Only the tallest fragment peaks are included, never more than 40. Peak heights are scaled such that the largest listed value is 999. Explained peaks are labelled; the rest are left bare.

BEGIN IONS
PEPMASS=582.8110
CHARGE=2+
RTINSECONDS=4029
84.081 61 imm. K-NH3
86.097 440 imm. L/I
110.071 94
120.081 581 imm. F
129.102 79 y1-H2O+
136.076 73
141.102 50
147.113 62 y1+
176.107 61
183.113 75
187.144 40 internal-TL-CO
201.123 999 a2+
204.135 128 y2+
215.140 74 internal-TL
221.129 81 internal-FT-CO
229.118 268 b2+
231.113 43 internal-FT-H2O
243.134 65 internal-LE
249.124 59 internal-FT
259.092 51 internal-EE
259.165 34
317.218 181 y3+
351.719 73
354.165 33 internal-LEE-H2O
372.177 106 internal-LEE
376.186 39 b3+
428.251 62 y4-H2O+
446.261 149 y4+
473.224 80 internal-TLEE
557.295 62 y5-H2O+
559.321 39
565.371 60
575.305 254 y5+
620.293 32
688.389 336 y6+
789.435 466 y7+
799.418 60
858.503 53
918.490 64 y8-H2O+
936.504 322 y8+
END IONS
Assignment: DLFTLEELGK - 99%
Modified residues: none
Matched intensity: 88%
Bonds covered: 8 of 9
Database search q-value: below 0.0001
Measured neutral mass: 1163.607 Da
Stretches of unproven order: D1-L2

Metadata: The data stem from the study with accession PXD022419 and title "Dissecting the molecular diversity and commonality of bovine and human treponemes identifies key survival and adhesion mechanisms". Recorded for this sample: organism: Treponema phagedenis; material: cell pellet. The digestion used trypsin. Data acquired on Q Exactive.